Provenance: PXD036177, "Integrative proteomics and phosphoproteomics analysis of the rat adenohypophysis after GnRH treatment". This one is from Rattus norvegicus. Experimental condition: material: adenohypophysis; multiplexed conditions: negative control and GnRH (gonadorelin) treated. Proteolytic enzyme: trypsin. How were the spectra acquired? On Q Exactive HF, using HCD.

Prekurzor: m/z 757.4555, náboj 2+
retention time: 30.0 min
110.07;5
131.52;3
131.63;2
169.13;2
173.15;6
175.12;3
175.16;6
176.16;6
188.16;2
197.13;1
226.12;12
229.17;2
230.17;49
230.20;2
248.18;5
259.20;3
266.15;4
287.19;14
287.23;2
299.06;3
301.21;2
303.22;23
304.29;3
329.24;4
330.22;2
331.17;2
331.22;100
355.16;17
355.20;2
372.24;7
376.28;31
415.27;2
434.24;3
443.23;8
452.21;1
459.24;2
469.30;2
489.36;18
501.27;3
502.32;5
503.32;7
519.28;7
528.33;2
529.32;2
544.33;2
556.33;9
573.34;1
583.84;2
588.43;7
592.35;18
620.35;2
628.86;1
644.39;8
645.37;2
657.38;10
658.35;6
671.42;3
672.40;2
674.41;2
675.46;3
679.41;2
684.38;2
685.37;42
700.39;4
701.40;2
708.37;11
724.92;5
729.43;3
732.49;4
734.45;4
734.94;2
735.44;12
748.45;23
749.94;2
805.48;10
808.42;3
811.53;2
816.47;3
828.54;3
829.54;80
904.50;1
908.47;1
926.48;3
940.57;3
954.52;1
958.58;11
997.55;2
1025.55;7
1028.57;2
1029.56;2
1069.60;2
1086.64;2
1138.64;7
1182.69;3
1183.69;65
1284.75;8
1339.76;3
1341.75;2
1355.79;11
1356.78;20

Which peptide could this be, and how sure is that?
(tmt)-TPQEPGSVLK(tmt)
Conf.: very strong, 99%
Close rivals: none close

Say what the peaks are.
226.12 is int(PQ) | 230.17 is whole tag | 303.22 is a1 | 331.22 is b1 | 355.16 is int(PQE) | 376.28 is y1 | 415.27 is y6²⁺ | 489.36 is y2 | 528.33 is a3 | 556.33 is b3 | 583.84 is y9-NH3²⁺ | 588.43 is y3 | 592.35 is y9²⁺ | 657.38 is a4 | 675.46 is y4 | 685.37 is b4 | 732.49 is y5 | 748.45 is p-H2O²⁺ | 811.53 is y6-H2O | 829.54 is y6 | 908.47 is b7-H2O | 926.48 is b7 | 940.57 is y7-H2O | 958.58 is y7 | 997.55 is a8 | 1025.55 is b8 | 1069.60 is y8-NH3 | 1086.64 is y8 | 1138.64 is b9 | 1183.69 is y9

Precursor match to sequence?
+3.1 ppm, based on a calculated m/z of 757.4531.

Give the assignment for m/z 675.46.
The peak at m/z 675.46 comes from y4, that is, the last 4 residues (SVLK), charge 1+.

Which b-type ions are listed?
b1, b3, b4, b7, b8 and b9.

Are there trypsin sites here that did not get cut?
Count: 0.